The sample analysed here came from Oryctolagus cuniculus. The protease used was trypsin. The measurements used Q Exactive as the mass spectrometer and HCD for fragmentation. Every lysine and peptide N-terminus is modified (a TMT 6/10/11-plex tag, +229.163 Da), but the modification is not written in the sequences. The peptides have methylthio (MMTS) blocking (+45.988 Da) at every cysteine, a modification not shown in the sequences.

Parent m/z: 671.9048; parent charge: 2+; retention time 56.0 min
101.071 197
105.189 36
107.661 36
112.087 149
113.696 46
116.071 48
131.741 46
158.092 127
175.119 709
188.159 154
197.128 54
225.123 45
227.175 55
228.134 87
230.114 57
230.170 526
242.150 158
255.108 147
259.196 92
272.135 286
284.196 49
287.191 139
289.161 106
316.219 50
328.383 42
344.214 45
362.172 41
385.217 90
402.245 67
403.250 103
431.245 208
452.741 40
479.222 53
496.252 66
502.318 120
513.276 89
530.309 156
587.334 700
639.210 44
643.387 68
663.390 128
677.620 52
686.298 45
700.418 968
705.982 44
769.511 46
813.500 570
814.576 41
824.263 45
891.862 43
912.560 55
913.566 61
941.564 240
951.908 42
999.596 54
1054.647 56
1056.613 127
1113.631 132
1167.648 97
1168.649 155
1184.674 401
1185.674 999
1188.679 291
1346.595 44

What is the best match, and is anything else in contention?
GGSVGLIQLNR
Conf.: very high

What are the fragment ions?
| m/z | ion |
|---|---|
| 175.119 | y1 |
| 289.161 | y2 |
| 402.245 | y3 |
| 643.387 | y5 |
| 912.560 | y8 |
| 999.596 | y9 |
| 1056.613 | y10 |
| 287.191 | b1 |
| 344.214 | b2 |
| 431.245 | b3 |
| 530.309 | b4 |
| 587.334 | b5 |
| 700.418 | b6 |
| 813.500 | b7 |
| 941.564 | b8 |
| 1054.647 | b9 |
| 158.092 | y1-NH3 |
| 272.135 | y2-NH3 |
| 385.217 | y3-NH3 |
| 513.276 | y4-NH3 |
| 259.196 | a1 |
| 316.219 | a2 |
| 403.250 | a3 |
| 502.318 | a4 |
| 913.566 | a8 |
| 663.390 | precursor-NH3^2 |
| 227.175 | int LI |
| 228.134 | int LN |
| 242.150 | int IQ |
| 284.196 | int GLI |
| 101.071 | imm Q |
| 112.087 | imm R-NH3 |
| 230.170 | tag ion |

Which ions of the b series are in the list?
b1, b2, b3, b4, b5, b6, b7, b8 and b9.